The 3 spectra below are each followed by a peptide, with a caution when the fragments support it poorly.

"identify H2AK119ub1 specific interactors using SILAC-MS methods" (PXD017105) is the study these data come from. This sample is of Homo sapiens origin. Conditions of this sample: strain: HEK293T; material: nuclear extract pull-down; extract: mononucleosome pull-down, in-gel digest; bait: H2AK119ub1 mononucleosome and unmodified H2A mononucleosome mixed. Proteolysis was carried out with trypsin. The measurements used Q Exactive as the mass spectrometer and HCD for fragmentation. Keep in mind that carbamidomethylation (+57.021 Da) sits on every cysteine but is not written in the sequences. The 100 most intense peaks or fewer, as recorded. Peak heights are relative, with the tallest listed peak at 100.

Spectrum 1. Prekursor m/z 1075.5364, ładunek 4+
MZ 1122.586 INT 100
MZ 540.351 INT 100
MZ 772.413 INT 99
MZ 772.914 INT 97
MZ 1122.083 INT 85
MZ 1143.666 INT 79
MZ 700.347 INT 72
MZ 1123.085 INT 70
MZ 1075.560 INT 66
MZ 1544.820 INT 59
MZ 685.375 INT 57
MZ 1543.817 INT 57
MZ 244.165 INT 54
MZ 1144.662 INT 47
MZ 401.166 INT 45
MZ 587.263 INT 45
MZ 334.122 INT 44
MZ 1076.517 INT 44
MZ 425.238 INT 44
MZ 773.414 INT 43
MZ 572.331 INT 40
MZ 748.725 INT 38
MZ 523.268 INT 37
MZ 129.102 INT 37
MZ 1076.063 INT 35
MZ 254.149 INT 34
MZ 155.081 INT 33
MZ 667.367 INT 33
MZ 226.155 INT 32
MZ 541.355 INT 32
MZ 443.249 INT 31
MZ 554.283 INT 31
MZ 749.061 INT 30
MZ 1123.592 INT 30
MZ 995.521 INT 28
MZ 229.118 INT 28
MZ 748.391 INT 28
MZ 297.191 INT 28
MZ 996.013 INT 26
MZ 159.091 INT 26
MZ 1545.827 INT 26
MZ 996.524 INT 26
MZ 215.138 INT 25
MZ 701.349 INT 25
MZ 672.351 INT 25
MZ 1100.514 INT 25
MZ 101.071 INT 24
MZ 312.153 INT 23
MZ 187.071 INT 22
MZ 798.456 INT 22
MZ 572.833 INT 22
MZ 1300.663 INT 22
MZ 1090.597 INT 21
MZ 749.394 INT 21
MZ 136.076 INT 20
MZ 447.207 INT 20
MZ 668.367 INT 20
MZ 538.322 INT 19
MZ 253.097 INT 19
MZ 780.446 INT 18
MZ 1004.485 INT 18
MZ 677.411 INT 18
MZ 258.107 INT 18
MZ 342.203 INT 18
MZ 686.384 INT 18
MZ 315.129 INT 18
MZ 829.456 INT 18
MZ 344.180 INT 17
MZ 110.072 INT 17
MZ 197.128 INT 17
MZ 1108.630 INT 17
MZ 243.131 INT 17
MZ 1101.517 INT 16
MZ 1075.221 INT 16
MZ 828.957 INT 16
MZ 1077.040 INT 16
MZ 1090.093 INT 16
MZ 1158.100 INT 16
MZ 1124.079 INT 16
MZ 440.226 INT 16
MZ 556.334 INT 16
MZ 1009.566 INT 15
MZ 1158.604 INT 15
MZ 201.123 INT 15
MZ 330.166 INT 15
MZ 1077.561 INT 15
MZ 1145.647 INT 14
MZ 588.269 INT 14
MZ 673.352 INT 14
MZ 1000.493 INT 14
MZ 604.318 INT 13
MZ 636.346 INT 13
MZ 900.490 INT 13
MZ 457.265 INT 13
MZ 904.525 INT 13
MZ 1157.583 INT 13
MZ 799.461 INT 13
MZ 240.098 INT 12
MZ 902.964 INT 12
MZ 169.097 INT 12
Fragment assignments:
mz,ion
244.165,y2
540.351,y5
677.411,y6
904.525,y8
1143.666,y11
572.331,y11 2+
1543.817,y15
772.413,y15 2+
828.957,y16 2+
995.521,y18 2+
1122.083,y21 2+
748.391,y21 3+
1157.583,y22 2+
229.118,b2
342.203,b3
443.249,b4
556.334,b5
685.375,b6
798.456,b7
129.102,y1-H2O
226.155,y2-H2O
425.238,b4-H2O
538.322,b5-H2O
667.367,b6-H2O
780.446,b7-H2O
1009.566,b9-H2O
1108.630,b10-H2O
201.123,a2
155.081,int PG
169.097,int AP
187.071,int GE
197.128,int LT-H2O
215.138,int LT
240.098,int EQ-H2O
243.131,int LE
254.149,int PGV
258.107,int EQ
297.191,int PAK
312.153,int DLT-H2O
315.129,int GEQ
330.166,int DLT
334.122,int WM(ox)
344.180,int TLE
401.166,int PTSD
440.226,int PGVW
447.207,int WM(ox)I
457.265,int LTLE
587.263,int PGVWM(ox)
604.318,int PAANLH
700.347,int PGVWM(ox)I
101.071,imm. Q
110.072,imm. H
159.091,imm. W
541.355,y5 iso1
572.833,y11 2+ iso1
588.269,int PGVWM(ox) iso1
668.367,b6-H2O iso1
686.384,b6 iso1
701.349,int PGVWM(ox)I iso1
748.725,y21 3+ iso1
749.061,y21 3+ iso2
749.394,y21 3+ iso3
772.914,y15 2+ iso1
773.414,y15 2+ iso2
799.461,b7 iso1
829.456,y16 2+ iso1
1122.586,y21 2+ iso1
1123.085,y21 2+ iso2
1123.592,y21 2+ iso3
1144.662,y11 iso1
1544.820,y15 iso1
1545.827,y15 iso2
Leading candidate: LDLTLEIQTVGEQEN(deam)GDEAPGVWM(ox)IPTSDPAANLHPAKPK (low) / LDLTLEIQTVGEQENGDEAPGVWM(ox)IPTSDPAANLHPAKPK at M+1 (very low) / LDLTLEIQTVGEQENGDEAPGVW(ox)MIPTSDPAANLHPAKPK at M+1 (very low)
Protein match: DNA-dependent protein kinase catalytic subunit (PRKDC, P78527); Location: 579-618

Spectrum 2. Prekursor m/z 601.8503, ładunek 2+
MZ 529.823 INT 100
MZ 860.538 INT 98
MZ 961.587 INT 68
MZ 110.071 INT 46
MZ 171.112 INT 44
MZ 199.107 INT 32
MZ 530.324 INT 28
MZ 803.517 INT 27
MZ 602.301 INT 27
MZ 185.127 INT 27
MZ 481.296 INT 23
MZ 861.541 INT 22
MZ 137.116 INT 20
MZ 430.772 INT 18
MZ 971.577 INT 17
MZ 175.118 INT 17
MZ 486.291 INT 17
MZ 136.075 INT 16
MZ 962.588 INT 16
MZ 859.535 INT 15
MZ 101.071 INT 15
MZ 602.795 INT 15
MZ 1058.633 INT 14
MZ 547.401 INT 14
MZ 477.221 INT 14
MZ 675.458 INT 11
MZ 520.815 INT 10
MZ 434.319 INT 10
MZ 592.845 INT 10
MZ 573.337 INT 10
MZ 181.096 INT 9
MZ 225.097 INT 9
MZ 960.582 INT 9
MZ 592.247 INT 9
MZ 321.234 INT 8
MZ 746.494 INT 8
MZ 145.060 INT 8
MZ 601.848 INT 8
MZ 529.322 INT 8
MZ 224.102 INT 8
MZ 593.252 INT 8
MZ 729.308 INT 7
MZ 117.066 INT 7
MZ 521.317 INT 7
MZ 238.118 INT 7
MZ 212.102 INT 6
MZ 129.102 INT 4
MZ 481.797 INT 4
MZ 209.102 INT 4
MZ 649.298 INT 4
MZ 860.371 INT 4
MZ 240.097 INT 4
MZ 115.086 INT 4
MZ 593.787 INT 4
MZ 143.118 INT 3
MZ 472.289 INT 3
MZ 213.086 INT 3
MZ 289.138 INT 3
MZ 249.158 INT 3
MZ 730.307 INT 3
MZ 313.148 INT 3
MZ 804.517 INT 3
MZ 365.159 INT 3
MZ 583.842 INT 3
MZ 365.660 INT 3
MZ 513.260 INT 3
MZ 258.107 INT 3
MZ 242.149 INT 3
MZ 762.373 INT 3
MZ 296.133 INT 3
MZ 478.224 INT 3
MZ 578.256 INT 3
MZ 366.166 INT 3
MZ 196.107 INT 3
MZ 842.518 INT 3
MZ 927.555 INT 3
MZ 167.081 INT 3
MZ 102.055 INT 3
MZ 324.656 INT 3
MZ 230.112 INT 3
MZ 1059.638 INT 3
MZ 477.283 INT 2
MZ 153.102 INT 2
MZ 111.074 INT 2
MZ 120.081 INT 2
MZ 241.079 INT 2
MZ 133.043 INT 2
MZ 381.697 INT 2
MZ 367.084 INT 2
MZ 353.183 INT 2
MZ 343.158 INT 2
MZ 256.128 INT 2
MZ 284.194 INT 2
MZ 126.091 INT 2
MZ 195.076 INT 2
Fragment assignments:
mz,ion
185.127,y1
321.234,y2
434.319,y3
547.401,y4
675.458,y5
746.494,y6
803.517,y7
860.538,y8
430.772,y8 2+
961.587,y9
481.296,y9 2+
1058.633,y10
529.823,y10 2+
573.337,y11 2+
145.060,b2
343.158,b4
472.289,y9-H2O 2+
520.815,y10-H2O 2+
224.102,b3-H2O
117.066,a2
592.845,parent-H2O 2+
601.848,parent 2+
171.112,int PT-CO
181.096,int PT-H2O
199.107,int PT
238.118,int PTG-H2O
242.149,int QL
256.128,int PTG
313.148,int PTGG
101.071,imm. Q
481.797,y9 2+ iso1
521.317,y10-H2O 2+ iso1
530.324,y10 2+ iso1
804.517,y7 iso1
861.541,y8 iso1
962.588,y9 iso1
1059.638,y10 iso1
Leading candidate: GSPTGGAQLLK(+8)R(+10) (very high)
Modified residues: a heavy SILAC label on K11 and a heavy SILAC label on R12; Formula: C38[13C]12H89N11[15N]6O16; Precursor mass error: -3.1 ppm; Intensity explained: 65%; Bond coverage: 11 of 11; Protein match: Ribosomal RNA processing protein 1 homolog B (RRP1B, Q14684); Location: 512-523

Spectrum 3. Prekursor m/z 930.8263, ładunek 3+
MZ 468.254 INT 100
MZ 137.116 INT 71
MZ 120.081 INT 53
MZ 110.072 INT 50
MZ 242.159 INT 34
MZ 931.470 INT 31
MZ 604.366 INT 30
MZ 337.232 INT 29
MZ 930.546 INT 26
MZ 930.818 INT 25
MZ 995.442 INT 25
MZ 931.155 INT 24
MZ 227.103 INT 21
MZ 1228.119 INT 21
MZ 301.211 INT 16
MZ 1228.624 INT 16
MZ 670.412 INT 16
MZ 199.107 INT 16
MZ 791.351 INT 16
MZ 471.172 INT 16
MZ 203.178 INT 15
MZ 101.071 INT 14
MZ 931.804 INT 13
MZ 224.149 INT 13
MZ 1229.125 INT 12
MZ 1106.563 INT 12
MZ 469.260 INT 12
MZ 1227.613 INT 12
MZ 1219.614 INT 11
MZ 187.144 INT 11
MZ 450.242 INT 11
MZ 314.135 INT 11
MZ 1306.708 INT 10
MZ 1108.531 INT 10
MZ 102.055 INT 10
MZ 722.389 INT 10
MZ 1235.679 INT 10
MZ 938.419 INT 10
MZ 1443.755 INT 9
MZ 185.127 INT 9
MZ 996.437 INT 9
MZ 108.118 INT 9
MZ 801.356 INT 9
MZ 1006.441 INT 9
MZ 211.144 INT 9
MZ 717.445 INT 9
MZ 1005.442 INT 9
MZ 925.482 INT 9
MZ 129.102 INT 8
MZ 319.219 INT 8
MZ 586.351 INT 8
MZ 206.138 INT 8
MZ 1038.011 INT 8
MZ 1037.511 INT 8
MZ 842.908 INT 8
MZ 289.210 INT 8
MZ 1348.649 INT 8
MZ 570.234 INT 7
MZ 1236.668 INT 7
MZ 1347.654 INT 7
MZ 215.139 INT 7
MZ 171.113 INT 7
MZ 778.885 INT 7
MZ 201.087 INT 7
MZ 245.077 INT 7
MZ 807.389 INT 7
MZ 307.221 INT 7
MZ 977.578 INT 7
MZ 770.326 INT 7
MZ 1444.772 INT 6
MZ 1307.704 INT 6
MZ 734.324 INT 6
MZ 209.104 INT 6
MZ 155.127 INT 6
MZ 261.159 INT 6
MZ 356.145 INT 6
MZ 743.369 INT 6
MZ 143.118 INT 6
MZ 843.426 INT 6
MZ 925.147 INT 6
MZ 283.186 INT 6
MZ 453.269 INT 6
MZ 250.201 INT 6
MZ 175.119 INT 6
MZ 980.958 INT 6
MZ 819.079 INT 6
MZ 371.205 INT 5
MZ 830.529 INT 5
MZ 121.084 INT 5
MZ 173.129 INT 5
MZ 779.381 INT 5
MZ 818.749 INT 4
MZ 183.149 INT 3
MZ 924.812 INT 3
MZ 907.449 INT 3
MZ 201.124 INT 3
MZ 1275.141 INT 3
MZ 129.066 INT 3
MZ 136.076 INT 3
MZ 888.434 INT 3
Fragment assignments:
mz,ion
155.127,y1
242.159,y2
371.205,y3
468.254,y4
604.366,y5
717.445,y6
830.529,y7
977.578,y8
1235.679,y10
1306.708,y11
1443.755,y12
722.389,y12 2+
1227.613,y21 2+
818.749,y21 3+
224.149,b2
337.232,b3
807.389,b7
1106.563,b10
1219.614,b11
842.908,b15 2+
907.449,b16 2+
980.958,b17 2+
1037.511,b18 2+
1275.141,b22 2+
137.116,y1-H2O
450.242,y4-H2O
586.351,y5-H2O
206.138,b2-H2O
319.219,b3-H2O
924.812,parent-H2O 3+
930.818,parent 3+
143.118,int VA-CO
171.113,int VA
173.129,int SL-CO
183.149,int LP-CO
199.107,int PE-CO
201.087,int AE
201.124,int SL
209.104,int HA
211.144,int LP
227.103,int PE
245.077,int ED
250.201,int IK(+8)
261.159,int FL
314.135,int PES
356.145,int PEE
471.172,int PEED
570.234,int PEEDV
101.071,imm. Q
102.055,imm. E
110.072,imm. H
120.081,imm. F
121.084,imm. F iso1
469.260,y4 iso1
819.079,y21 3+ iso1
925.147,parent-H2O 3+ iso1
925.482,parent-H2O 3+ iso2
931.155,parent 3+ iso1
1038.011,b18 2+ iso1
1228.119,y21 2+ iso1
1228.624,y21 2+ iso2
1229.125,y21 2+ iso3
1307.704,y11 iso1
Leading candidate: K(+8)SLPEEDVAEIQHAEEFLIK(+8)PESK(+8) (very high)
Modified residues: a heavy SILAC label on K1, a heavy SILAC label on K20 and a heavy SILAC label on K24; Formula: C105[13C]18H196N24[15N]6O42; Precursor mass error: +0.8 ppm; Intensity explained: 71%; Bond coverage: 17 of 23; Protein match: H/ACA ribonucleoprotein complex subunit DKC1 (DKC1, O60832); Location: 20-43